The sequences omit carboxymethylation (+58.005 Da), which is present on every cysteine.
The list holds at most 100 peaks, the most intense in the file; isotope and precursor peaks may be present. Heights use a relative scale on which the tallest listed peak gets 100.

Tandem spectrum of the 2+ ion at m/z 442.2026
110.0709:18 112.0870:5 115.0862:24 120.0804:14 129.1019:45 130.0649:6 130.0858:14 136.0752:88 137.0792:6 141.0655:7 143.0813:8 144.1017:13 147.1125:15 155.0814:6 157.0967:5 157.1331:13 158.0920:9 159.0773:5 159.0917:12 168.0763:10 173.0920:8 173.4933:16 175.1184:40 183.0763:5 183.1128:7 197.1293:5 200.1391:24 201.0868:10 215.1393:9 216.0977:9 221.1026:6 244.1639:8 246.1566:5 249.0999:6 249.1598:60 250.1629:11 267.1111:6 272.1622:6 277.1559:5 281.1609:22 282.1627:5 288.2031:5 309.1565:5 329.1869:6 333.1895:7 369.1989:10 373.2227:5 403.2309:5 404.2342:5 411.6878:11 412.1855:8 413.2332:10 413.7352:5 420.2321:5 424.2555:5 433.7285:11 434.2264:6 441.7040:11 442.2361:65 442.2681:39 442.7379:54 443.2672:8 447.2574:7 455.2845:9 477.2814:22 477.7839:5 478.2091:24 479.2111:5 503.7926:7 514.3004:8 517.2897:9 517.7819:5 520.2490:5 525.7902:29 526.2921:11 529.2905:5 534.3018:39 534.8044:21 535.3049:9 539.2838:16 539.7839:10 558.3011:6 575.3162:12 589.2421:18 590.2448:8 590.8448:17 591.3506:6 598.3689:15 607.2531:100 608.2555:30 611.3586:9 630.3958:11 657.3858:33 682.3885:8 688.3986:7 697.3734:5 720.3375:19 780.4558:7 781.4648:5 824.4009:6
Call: YIEACAR (prob. 99%)
Modifications: only the fixed ones; Share of listed intensity explained: 30%; Bond coverage: 5 of 6; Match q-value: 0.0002; Protein match: UDP-glucose 6-dehydrogenase (UGDH, O60701); Position in protein: 108-114; Taxon: Homo sapiens; Precursor neutral mass: 882.391 Da; Order not fixed by the main ion series: A4-C5
Ion assignments:
m/z 175.1184: y1 +R
m/z 246.1566: y2 +A
m/z 478.2091: y4 +AC
m/z 607.2531: y5 +E
m/z 720.3375: y6 +I
m/z 277.1559: b2 +YI
m/z 158.0920: y1-NH3
m/z 589.2421: y5-H2O
m/z 249.1598: a2
m/z 112.0870: imm. R-NH3
m/z 136.0752: imm. Y
m/z 137.0792: imm. Y isotope
m/z 250.1629: a2 isotope
m/z 479.2111: y4 isotope
m/z 590.2448: y5-H2O isotope
m/z 608.2555: y5 isotope

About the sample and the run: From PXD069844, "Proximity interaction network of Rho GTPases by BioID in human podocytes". Derived from Homo sapiens. Sample details: material: immortalized podocytes, streptavidin pulldown; treatment: BioID bait Rac1; genotype: nucleotide-free mutant. Proteins were cut into peptides with trypsin. Run on Orbitrap Fusion.